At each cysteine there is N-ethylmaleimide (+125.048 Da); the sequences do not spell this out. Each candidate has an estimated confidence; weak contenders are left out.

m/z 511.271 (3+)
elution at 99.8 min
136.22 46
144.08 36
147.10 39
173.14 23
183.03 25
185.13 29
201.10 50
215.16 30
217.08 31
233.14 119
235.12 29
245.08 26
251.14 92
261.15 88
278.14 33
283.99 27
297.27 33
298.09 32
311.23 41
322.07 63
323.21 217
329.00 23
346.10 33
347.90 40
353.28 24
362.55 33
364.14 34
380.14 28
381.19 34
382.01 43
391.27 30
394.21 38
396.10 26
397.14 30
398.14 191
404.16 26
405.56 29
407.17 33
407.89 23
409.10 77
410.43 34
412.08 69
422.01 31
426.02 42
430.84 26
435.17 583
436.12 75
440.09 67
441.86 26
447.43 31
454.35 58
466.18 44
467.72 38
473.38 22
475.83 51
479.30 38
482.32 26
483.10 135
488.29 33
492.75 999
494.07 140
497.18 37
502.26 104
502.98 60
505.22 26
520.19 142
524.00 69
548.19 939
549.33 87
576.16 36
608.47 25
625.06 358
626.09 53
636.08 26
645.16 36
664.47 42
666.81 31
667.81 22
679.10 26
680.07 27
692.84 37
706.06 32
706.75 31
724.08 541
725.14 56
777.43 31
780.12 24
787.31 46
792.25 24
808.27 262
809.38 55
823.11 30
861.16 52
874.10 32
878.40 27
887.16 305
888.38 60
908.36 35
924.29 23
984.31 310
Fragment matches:
147.10,y1 +K
278.14,y2 +M
409.10,y3 +M
524.00,y4 +D
625.06,y5 +T
724.08,y6 +V
887.16,y7 +Y
984.31,y8 +P
492.75,y8++
251.14,b2 +HL
322.07,b3 +A
435.17,b4 +L
548.19,b5 +L
323.21,b6++ +P
808.27,b7 +Y
261.15,y2-NH3
233.14,b2-H2O
520.19,a5
436.12,b4 13C
626.09,y5 13C
725.14,y6 13C
809.38,b7 13C
Best match: HLALLPYVTDMMK
How sure: 99%
Molecular formula: C70H114N16O18S2; Share of listed intensity explained: 63%; Cleavages seen: 11 of 12; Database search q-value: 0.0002; Precursor neutral mass: 1530.791 Da

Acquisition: Digestion protease: trypsin. Fragment spectra were generated by HCD and measured on Orbitrap Fusion Lumos. Low-resolution MS/MS; allow 0.5 m/z on fragment masses.